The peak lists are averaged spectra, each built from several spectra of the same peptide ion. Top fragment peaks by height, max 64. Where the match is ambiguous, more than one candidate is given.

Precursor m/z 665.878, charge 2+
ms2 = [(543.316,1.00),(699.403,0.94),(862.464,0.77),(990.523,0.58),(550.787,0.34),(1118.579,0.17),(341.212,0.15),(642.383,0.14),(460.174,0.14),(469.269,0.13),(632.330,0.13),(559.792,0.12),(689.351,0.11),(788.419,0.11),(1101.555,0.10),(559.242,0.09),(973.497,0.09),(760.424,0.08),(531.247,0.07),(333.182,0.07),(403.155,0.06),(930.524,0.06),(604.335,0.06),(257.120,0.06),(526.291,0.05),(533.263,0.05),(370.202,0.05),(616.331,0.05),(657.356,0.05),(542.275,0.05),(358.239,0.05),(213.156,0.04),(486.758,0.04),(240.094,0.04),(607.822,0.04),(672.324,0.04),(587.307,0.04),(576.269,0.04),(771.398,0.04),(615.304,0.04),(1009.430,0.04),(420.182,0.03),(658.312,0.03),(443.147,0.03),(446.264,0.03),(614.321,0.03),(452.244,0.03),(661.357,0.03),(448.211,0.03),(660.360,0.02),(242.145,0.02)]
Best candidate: VLQQYGVPISAR
Est. probability: 99%
Theoretical neutral mass: 1329.7405 Da
Order not fixed by the main ion series: S10-R12
Fragment matches: 333.182 -> y3, 446.264 -> y4, 543.316 -> y5, 642.383 -> y6, 699.403 -> y7, 862.464 -> y8, 990.523 -> y9, 1118.579 -> y10, 559.792 -> y10²⁺, 616.331 -> y11²⁺, 213.156 -> b2, 341.212 -> b3, 469.269 -> b4, 632.330 -> b5, 689.351 -> b6, 788.419 -> b7, 526.291 -> y5-NH3, 973.497 -> y9-NH3, 486.758 -> y9-H2O²⁺, 1101.555 -> y10-NH3, 550.787 -> y10-H2O²⁺, 607.822 -> y11-NH3²⁺, 452.244 -> b4-NH3, 614.321 -> b5-H2O, 615.304 -> b5-NH3, 672.324 -> b6-NH3, 771.398 -> b7-NH3, 604.335 -> a5, 661.357 -> a6, 760.424 -> a7, 657.356 -> precursor-NH3²⁺, 242.145 -> int. LQ, 257.120 -> int. QQ, 370.202 -> int. LQQ, 420.182 -> int. QQY, 448.211 -> int. QYGV, 533.263 -> int. LQQY

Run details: The sample under study is from Zea mays. The peptide ions were fragmented by CID.